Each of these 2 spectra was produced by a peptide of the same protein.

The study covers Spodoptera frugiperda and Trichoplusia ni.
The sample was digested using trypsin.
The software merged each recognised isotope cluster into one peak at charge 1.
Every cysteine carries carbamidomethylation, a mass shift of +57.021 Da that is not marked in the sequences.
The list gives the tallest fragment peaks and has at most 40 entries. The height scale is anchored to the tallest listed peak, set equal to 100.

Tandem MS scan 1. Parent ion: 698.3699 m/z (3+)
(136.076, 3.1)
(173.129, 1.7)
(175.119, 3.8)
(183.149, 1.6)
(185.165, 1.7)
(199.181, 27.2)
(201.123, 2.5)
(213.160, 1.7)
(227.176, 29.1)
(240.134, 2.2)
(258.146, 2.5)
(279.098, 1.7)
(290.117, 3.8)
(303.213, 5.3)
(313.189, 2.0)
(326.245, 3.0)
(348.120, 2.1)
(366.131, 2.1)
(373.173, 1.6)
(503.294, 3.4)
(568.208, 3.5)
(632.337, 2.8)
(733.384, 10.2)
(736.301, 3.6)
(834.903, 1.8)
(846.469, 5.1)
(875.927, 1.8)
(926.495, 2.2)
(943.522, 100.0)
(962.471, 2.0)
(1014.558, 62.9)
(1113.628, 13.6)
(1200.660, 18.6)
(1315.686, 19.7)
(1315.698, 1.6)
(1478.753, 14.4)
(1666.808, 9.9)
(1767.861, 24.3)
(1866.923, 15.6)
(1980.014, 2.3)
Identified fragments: 943.522 is y8; 1014.558 is y9; 227.176 is b2; 199.181 is a2; 1767.861 is y16; 1315.686 is y12; 1200.660 is y11; 1866.923 is y17; 1478.753 is y13; 1113.628 is y10; 733.384 is y6; 1666.808 is y15; 303.213 is y2; 846.469 is y7; 290.117 is internal TGM; 175.119 is y1; 503.294 is y4; 136.076 is imm(Y); 326.245 is b3; 632.337 is y5; 201.123 is internal VT; 258.146 is internal EK; 1980.014 is y18; 926.495 is y8-NH3; 240.134 is internal EK-H2O; 348.120 is internal YDS-H2O; 366.131 is internal YDS; 962.471 is b9-H2O; 875.927 is y16-NH3++; 213.160 is internal LV; 173.129 is internal VT-CO; 279.098 is internal YD; 185.165 is internal LV-CO; 373.173 is internal DSVA
Ranking:
#1 ILVTGMYDSVAPLTEAEKR, 0.99

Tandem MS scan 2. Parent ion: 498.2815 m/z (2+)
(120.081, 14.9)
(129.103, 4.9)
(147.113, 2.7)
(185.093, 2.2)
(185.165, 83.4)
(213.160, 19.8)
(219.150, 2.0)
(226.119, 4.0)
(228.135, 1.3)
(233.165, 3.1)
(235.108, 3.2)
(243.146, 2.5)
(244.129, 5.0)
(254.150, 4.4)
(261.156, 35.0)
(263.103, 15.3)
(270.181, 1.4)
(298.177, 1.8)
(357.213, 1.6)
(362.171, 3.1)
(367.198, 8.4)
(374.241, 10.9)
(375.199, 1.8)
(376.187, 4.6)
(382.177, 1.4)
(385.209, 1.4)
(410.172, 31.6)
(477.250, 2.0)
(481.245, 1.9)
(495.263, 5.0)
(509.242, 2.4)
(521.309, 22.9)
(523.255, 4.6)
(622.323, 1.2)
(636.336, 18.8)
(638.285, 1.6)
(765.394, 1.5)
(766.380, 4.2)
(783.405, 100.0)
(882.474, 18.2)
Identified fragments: 783.405 is y6; 185.165 is a2; 261.156 is y2; 410.172 is internal FDF; 521.309 is y4; 213.160 is b2; 636.336 is y5; 882.474 is y7; 263.103 is internal FD; 120.081 is imm(F); 374.241 is y3; 244.129 is y2-NH3; 129.103 is y1-H2O; 376.187 is internal DFI; 523.255 is internal FDFI; 766.380 is y6-NH3; 235.108 is internal FD-CO; 362.171 is internal VFD; 147.113 is y1; 243.146 is y2-H2O; 509.242 is internal VFDF; 357.213 is y3-NH3; 765.394 is y6-H2O; 228.135 is internal IN; 622.323 is b5
Ranking:
#1 LVFDFINK, 0.99

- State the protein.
  Cytosolic non-specific dipeptidase (LOC113492664, A0A7E5VCN0, Trichoplusia ni).

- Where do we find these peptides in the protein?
  ILVTGMYDSVAPLTEAEKR (260-278), LVFDFINK (360-367).

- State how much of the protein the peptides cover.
  Sequence coverage: 27/478 residues, 6%.